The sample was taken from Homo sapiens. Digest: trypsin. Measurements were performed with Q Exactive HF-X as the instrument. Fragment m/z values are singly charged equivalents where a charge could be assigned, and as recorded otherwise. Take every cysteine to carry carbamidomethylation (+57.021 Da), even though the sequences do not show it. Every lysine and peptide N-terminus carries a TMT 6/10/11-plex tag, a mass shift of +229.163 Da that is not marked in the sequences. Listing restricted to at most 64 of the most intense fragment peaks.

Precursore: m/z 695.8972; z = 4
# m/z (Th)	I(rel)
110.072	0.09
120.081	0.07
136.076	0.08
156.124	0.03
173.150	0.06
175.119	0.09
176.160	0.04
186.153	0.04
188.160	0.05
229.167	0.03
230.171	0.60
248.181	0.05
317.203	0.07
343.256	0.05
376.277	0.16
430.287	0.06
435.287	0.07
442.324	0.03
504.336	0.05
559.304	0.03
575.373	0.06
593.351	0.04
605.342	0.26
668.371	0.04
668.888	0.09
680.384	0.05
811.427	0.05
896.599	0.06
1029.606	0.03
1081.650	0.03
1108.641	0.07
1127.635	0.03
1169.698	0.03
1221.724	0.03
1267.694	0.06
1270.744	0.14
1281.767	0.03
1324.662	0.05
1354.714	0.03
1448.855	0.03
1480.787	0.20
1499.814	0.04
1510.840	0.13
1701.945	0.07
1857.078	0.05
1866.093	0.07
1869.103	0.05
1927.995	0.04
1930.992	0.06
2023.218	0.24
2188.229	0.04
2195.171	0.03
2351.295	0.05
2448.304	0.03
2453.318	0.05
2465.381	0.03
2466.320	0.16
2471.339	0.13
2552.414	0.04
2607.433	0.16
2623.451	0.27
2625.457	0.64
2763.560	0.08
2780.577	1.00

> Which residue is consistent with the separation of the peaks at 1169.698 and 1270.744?
For a gap of 101.046, the match is threonine (T), with residue mass 101.048.

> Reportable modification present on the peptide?
None.

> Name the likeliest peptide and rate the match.
#1 SLYSMIKNDTSGEYKK, high

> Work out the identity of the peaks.
2780.58	prec
230.17	tag ion
376.28	y1
1270.74	y7
1510.84	b9
136.08	Y immonium
317.20	b1
430.29	b2
896.60	y3
680.38	b4
1857.08	y10
2351.30	y14
811.43	b5
593.35	b3
1499.81	y9
2188.23	y13
1281.77	b7
1169.70	y6

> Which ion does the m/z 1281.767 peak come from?
At m/z 1281.767: b7, corresponding to the first 7 residues (SLYSMIK), charge 1+.